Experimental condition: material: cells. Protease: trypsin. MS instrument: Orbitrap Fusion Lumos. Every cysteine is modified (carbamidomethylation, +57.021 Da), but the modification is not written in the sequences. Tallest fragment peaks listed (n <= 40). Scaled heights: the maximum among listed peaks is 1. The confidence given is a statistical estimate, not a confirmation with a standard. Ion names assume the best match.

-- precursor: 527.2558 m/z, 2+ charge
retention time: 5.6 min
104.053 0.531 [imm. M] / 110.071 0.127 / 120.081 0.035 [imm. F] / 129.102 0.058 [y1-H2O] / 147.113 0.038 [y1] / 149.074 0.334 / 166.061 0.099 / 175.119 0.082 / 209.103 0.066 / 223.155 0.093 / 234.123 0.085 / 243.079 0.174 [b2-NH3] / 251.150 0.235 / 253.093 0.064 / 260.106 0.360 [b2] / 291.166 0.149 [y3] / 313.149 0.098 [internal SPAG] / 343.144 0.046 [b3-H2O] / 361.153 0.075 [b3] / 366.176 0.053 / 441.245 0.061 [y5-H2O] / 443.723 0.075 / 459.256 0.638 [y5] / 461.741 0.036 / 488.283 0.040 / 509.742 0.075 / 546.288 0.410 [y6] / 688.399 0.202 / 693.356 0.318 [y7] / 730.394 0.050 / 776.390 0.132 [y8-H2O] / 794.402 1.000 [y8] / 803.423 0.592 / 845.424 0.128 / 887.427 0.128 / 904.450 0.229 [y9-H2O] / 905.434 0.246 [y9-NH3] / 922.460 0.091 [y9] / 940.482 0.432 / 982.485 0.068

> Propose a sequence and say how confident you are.
MQTFSPAGSK [very high]